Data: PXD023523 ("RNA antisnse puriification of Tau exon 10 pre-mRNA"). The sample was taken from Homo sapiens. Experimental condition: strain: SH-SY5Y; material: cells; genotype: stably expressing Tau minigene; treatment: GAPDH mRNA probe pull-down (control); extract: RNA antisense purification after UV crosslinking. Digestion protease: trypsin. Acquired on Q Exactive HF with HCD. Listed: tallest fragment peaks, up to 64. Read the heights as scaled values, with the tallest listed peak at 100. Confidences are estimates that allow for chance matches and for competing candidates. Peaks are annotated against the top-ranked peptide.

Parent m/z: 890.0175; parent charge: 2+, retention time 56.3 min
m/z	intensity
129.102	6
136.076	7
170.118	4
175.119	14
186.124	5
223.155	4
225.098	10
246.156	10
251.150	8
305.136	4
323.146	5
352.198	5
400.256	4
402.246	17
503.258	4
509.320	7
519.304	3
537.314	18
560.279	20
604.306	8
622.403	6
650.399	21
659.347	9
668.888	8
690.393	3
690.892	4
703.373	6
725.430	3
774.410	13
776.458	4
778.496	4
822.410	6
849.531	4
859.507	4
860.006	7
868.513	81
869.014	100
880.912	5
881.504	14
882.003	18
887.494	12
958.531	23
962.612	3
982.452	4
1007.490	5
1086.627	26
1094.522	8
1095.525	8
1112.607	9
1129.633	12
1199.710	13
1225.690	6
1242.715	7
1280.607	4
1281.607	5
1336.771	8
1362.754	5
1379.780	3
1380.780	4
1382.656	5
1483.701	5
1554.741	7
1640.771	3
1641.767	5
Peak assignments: y1 +R (175.119), y3 +LN (402.246), y5 +SD (604.306), y6 +V (703.373), y7 +A (774.410), y8 +L (887.494), y9 +A (958.531), y10 +K[Carbamyl] (1129.633), y11 +I (1242.715), y12 +H (1379.780), y12^2 (690.393), b2 +GK (186.124), b4 +TL (400.256), b5 +H (537.314), b6 +I (650.399), y10-NH3 (1112.607), y11-NH3 (1225.690), y12-NH3 (1362.754), b5-H2O (519.304), a5 (509.320), a6 (622.403), precursor-NH3^2 (881.504), internal-TLH (352.198), y12^2 iso1 (690.892), precursor-NH3^2 iso1 (882.003), y12 iso1 (1380.780)
Peptide matches:
  GKTLHIK[Carbamyl]ALAVSDLNR (fairly high, 90%)
Modifications: carbamylation on K7
Calculated mass: 1778.0163 Da
Intensity explained: 37%
Backbone bonds with an ion: 11 of 15
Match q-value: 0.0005
Taxon: Homo sapiens
Stretches of unproven order: G1-K2, T3-L4, S12-D13, L14-N15